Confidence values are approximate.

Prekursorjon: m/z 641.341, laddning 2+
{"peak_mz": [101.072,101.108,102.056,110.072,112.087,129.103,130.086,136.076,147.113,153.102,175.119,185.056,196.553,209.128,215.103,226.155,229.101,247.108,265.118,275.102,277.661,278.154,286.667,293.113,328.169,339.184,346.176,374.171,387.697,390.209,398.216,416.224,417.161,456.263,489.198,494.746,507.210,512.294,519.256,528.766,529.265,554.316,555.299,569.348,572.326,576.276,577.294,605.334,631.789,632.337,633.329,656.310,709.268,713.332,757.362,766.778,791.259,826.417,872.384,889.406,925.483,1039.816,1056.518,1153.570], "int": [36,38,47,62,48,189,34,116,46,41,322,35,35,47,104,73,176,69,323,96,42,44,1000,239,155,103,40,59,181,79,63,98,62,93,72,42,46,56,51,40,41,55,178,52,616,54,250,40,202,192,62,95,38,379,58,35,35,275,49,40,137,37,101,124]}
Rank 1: KPMVLGHEASGR - 0.99
Elemental formula: C54H92N18O16S; Calculated monoisotopic mass: 1280.6659 Da; Matched intensity: 37%; Backbone bonds with an ion: 9 of 11; Organism: Sparus aurata; Stretches of unproven order: A9-G11
Matched peaks:
a1	101.108
immonium E	102.056
immonium H	110.072
immonium R-NH3	112.087
y1	175.119
b2-NH3	209.128
b2	226.155
PMV internal	328.169
b3-H2O	339.184
y4	390.209
b4	456.263
y5	519.256
y10²⁺	528.766
y10²⁺ M+1	529.265
b5	569.348
y11²⁺	577.294
parent-H2O²⁺	632.337
y6	656.310
y7	713.332
y8	826.417
y9	925.483
y10	1056.518
y11	1153.570

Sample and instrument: Source organism: Sparus aurata. Digestion was done with trypsin. The instrument used was Q Exactive.